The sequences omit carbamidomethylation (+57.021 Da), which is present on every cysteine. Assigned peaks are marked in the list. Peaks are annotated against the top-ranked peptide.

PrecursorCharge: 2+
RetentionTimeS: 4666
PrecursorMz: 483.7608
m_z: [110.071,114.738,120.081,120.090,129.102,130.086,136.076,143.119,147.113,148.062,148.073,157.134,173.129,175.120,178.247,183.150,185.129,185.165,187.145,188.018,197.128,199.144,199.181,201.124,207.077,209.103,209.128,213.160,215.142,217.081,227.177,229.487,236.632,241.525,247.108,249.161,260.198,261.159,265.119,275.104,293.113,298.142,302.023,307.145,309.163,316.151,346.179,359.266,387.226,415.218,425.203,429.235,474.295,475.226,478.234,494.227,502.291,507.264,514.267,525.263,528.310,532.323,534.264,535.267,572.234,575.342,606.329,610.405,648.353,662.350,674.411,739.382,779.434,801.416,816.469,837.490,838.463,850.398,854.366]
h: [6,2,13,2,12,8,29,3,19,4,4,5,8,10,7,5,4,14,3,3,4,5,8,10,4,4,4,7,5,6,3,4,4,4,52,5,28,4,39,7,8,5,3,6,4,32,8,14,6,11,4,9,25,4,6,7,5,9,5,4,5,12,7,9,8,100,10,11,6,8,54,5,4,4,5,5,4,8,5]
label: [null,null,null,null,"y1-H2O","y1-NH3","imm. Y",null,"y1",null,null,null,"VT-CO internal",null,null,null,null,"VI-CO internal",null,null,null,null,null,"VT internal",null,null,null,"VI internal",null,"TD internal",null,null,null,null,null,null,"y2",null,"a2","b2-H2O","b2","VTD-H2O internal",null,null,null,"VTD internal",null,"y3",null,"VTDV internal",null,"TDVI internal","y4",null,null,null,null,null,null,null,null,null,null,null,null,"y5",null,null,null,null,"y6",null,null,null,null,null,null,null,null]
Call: EYVTDVIK
Certainty: 99%
PTMs: none
Elemental formula: C44H71N9O15
Mass error: +0.1 ppm
Share of listed intensity explained: 55%
Bonds covered: 6 of 7
Protein match: Multifunctional protein pyr-1 (pyr-1, Q18990)
Protein positions: 455-462
Organism: Caenorhabditis elegans
Observed mass: 965.507 Da

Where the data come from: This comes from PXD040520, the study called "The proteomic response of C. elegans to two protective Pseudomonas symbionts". Sample: Caenorhabditis elegans. Sample conditions: material: whole body; genotype: wild type; treatment: Escherichia coli OP50 (control); time: 12 h post L4 (young adult); medium: peptone-free medium plates. Proteins were digested with trypsin. Acquisition: HCD on Orbitrap Fusion Lumos.